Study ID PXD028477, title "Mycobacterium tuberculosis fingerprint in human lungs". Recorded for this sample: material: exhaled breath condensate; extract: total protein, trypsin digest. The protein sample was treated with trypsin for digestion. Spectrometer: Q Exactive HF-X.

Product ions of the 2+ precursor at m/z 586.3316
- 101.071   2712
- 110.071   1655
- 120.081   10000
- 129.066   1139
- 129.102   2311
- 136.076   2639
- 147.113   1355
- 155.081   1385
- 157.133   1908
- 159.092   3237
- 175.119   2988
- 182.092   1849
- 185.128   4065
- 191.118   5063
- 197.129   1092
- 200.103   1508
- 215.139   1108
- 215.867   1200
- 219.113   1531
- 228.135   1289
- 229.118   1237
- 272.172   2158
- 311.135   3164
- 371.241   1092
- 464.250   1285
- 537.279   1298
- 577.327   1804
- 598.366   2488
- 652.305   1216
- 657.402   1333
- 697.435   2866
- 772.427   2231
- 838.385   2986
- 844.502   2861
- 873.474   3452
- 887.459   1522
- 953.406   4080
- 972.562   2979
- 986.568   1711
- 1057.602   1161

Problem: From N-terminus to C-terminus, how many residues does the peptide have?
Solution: The peptide is 10 residues long.

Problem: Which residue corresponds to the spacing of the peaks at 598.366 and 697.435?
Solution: They sit 99.069 apart, and that matches valine (V) (residue mass 99.068).

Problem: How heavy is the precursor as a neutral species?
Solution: First m/z − 1.00728, then × 2: 1170.649 Da.

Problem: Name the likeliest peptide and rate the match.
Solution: QAQFVNLVPR
Match confidence: 0.99
Other candidates: none

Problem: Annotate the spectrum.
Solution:
mz,ion
101.071,a1
120.081,imm F
175.119,y1
182.092,b2-H2O
197.129,internal-VP
200.103,b2
228.135,internal-NL
272.172,y2
311.135,b3-NH3
371.241,y3
577.327,p-H2O²⁺
598.366,y5
697.435,y6
844.502,y7
972.562,y8
Probably co-isolated: AFDWDQAYR [z=2] - b2 219.113, y4 537.279, y5 652.305, y6 838.385, y7 953.406